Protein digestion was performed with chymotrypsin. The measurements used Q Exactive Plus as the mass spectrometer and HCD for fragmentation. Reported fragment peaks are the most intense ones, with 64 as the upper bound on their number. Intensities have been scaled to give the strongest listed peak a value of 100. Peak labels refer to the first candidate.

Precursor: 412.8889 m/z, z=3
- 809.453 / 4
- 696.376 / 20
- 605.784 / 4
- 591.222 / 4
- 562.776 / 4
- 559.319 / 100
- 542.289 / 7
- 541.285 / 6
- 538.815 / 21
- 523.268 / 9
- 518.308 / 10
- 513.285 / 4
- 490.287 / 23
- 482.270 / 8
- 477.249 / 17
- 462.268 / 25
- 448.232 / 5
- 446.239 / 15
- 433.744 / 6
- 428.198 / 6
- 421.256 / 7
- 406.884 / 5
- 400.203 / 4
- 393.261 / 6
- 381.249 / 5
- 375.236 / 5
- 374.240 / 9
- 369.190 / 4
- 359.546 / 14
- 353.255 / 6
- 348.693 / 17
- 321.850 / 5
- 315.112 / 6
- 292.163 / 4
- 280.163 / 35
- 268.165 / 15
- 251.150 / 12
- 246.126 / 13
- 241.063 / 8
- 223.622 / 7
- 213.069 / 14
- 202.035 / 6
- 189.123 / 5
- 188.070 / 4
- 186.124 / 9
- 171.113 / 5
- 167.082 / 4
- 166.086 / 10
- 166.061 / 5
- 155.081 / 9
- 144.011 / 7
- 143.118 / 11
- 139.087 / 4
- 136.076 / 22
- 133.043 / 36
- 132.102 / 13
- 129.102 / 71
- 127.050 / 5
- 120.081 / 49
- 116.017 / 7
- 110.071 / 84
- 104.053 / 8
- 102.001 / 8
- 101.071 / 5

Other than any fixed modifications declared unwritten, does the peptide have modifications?
Yes, it carries carbamidomethylation on C1.

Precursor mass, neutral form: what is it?
1235.645 Da, found by subtracting 1.00728 from the m/z and multiplying the difference by 3.

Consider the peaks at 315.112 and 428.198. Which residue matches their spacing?
The gap equals 113.086 and corresponds to leucine or isoleucine (L/I), which has a residue mass of 113.084.

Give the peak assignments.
{"110.071": "Imm-H", "132.102": "y1", "133.043": "a1", "143.118": "int GL-CO", "155.081": "int PG", "171.113": "int GL", "251.150": "int LH", "268.165": "int PGL", "280.163": "y5++", "315.112": "b3", "348.693": "y6++", "359.546": "y10+++", "375.236": "y3", "381.249": "int PGLL", "400.203": "a4", "406.884": "p-H2O+++", "421.256": "int GLLH", "428.198": "b4", "462.268": "y4", "490.287": "y9++", "513.285": "a5", "518.308": "int PGLLH", "523.268": "b5-H2O", "538.815": "y10++", "541.285": "b5", "542.289": "y5-NH3", "559.319": "y5", "696.376": "y6"}

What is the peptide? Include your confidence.
C[+57.0215]PGLLHPSSRL, probability 99%